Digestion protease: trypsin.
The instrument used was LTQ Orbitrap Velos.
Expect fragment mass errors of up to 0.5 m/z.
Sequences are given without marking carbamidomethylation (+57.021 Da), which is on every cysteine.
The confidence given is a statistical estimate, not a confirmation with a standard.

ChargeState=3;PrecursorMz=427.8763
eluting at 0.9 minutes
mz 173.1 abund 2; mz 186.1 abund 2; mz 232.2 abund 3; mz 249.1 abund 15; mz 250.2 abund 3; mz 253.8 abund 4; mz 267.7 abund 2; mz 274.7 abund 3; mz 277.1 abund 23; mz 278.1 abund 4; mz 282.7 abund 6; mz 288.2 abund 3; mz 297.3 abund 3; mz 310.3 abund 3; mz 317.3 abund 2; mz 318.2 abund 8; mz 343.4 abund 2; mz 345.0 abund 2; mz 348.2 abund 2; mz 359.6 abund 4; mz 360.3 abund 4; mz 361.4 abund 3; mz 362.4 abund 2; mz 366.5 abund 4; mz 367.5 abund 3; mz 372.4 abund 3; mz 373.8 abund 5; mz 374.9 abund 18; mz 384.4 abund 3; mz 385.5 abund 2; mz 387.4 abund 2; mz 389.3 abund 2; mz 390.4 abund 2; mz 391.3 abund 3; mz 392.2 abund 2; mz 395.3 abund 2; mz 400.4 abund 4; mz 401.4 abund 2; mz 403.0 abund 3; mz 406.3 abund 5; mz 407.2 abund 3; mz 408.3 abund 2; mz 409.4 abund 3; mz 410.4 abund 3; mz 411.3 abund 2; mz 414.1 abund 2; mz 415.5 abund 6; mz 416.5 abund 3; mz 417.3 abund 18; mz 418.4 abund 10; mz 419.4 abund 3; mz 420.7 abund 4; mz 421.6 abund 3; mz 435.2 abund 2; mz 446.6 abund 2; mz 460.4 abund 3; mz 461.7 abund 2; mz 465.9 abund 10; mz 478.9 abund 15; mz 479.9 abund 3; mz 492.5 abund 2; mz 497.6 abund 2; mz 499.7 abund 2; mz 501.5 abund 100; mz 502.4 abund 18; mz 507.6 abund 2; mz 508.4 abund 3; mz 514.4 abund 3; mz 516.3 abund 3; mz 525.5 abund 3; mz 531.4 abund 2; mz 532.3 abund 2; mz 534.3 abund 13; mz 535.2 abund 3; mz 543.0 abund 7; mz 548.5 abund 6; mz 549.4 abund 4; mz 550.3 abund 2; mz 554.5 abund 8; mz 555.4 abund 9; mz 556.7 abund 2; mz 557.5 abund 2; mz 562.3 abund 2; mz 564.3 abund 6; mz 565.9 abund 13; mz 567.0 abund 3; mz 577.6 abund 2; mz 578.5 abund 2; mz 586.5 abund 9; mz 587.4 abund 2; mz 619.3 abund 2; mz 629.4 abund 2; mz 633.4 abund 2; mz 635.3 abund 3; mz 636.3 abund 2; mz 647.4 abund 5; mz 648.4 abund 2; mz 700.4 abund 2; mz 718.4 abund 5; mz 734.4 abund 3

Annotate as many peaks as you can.
173.1 b2, 232.2 y2, 288.2 b3, 374.9 y7 2+, 417.3 y4, 435.2 b4, 534.3 b5, 535.2 b5 M+1, 554.5 b11 2+, 555.4 y10 2+, 564.3 y5, 635.3 y6, 647.4 b6, 648.4 b6 M+1, 718.4 b7

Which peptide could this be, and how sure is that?
ATDFVLAM[Oxidation]GQGR
Match probability: 99%

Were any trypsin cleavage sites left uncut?
Count: 0.

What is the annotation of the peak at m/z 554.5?
m/z 554.5 represents b11 2+, namely the first 11 residues (ATDFVLAMGQG), charge 2+.

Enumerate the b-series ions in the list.
b2, b3, b4, b5, b6, b7 and b11.

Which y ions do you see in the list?
y2, y4, y5, y6, y7 and y10.